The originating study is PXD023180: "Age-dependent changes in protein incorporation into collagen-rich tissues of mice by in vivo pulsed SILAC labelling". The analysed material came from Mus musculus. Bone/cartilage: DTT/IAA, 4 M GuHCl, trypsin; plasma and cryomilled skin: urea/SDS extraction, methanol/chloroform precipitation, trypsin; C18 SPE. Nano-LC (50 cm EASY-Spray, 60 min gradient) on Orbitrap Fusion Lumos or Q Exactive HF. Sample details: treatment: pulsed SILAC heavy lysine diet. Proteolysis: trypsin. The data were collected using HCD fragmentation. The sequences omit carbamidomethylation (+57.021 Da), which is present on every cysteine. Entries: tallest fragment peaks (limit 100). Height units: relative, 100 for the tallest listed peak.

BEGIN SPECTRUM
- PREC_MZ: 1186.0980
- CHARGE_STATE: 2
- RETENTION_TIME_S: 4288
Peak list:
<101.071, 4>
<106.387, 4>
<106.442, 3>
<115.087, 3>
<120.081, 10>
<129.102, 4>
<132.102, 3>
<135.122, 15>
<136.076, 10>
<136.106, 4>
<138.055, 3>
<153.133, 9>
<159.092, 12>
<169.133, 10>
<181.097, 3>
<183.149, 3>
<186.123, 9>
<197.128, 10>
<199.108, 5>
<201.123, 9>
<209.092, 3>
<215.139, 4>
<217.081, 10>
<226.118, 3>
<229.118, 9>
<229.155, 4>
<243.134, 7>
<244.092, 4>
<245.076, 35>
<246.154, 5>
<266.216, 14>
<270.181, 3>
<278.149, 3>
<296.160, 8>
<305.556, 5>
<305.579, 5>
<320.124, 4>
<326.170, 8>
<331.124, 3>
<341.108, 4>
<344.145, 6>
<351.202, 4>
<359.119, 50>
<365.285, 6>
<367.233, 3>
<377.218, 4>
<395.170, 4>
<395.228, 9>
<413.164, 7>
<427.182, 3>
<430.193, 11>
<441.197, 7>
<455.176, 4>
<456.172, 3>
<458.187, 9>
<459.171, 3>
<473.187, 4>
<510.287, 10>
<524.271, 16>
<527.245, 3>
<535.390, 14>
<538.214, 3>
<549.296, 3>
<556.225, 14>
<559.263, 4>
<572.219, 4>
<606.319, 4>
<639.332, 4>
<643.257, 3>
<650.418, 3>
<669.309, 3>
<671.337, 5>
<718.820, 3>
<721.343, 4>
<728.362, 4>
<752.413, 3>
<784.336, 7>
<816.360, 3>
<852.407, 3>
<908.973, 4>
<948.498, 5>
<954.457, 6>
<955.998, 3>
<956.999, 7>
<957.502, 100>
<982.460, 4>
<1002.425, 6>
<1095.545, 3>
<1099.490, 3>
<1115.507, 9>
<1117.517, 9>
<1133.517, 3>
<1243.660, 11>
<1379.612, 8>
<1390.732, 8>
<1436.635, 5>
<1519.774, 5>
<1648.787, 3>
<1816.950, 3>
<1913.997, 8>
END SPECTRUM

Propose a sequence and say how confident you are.
DENVPPTVEFGPEYFDGLVIK[Label:13C(6)] (near certain)

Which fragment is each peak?
* 120.081 = imm F
* 135.122 = y1-H2O
* 136.076 = imm Y
* 136.106 = y1-NH3
* 153.133 = y1
* 169.133 = internal-VP-CO
* 181.097 = internal-PT-H2O
* 197.128 = internal-VP
* 199.108 = internal-PT
* 201.123 = internal-TV
* 217.081 = a2
* 229.118 = internal-VE
* 244.092 = internal-EN
* 245.076 = b2
* 266.216 = y2
* 270.181 = internal-GLV
* 278.149 = internal-PPT-H2O
* 296.160 = internal-PPT
* 320.124 = internal-FDG
* 331.124 = a3
* 341.108 = b3-H2O
* 359.119 = b3
* 365.285 = y3
* 395.228 = internal-VPPT
* 430.193 = a4
* 458.187 = b4
* 524.271 = internal-PPTVE
* 535.390 = y5
* 538.214 = b5-NH3
* 650.418 = y6
* 671.337 = internal-PPTVEF
* 852.407 = b8
* 908.973 = y16^2
* 948.498 = y17-H2O^2
* 957.502 = y17^2
* 1243.660 = y11
* 1390.732 = y12
* 1519.774 = y13
* 1816.950 = y16
* 1913.997 = y17

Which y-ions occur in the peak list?
y1, y2, y3, y5, y6, y11, y12, y13, y16 and y17.

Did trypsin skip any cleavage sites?
Zero missed sites.

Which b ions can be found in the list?
b2, b3, b4 and b8.